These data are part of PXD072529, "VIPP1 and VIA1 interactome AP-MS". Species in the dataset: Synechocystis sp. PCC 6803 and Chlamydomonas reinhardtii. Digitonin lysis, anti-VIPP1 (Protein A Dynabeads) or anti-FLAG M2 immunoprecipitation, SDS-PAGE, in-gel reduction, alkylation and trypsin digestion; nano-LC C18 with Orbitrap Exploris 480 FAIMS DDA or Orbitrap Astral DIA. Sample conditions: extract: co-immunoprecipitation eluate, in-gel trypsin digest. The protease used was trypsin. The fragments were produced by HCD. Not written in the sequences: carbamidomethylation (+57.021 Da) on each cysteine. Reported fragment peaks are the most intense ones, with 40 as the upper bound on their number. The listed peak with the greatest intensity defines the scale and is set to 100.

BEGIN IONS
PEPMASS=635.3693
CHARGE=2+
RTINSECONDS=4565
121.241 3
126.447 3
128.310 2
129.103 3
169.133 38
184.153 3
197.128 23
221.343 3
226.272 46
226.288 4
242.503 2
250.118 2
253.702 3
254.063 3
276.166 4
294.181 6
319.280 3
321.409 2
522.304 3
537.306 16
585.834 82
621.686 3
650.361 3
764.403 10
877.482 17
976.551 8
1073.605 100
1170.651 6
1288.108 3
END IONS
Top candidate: VPPVINQFVTR
P(correct): 99%
Formula: C59H96N16O15
Theoretical neutral mass: 1268.7241 Da
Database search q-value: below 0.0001
Species: Chlamydomonas reinhardtii
Neutral mass: 1268.724 Da
Stretches of unproven order: F8-V9, T10-R11
Interpreted peaks: y9 1073.605; y10^2 585.834; a2 169.133; b2 197.128; y7 877.482; y9^2 537.306; y6 764.403; y8 976.551; b3 294.181; y10 1170.651; y2 276.166; y5 650.361; y4 522.304